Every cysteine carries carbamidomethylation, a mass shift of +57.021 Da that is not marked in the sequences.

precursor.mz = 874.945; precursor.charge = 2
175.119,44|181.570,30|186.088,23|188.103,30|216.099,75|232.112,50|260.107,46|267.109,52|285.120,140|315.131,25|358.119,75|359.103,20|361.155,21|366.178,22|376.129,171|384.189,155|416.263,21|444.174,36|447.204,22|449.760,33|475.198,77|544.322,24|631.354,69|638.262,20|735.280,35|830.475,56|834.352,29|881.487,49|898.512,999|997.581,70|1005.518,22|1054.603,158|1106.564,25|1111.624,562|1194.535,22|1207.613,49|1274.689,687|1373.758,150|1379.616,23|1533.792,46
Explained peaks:
ion	m/z
y1	175.119
a2	188.103
b2	216.099
internal CV-CO	232.112
internal CV	260.107
b3-H2O	358.119
b3-NH3	359.103
internal TCV	361.155
b3	376.129
y3	416.263
a4	447.204
y7 2+	449.760
b4	475.198
y4	544.322
y5	631.354
b5	638.262
b7-NH3	735.280
b8-NH3	834.352
y7-NH3	881.487
y7	898.512
y8	997.581
y9	1054.603
y10	1111.624
y11	1274.689
y12	1373.758
y13	1533.792
Best match: NTCVYGGVPK(ac)SQQIR (confidence 0.99)
Theoretical neutral mass: 1747.8676 Da
Bond coverage: 11 of 14
From protein: ATP-dependent RNA helicase DBP2 (DBP2, P24783)
Species: Saccharomyces cerevisiae
Measured neutral mass: 1747.875 Da
Residues the ladder does not order: N1-T2, P9-K10, Q13-I14

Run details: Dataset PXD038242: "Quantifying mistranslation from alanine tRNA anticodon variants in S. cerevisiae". Species of origin: Saccharomyces cerevisiae. Enzyme: trypsin. Acquired on Orbitrap Eclipse with HCD.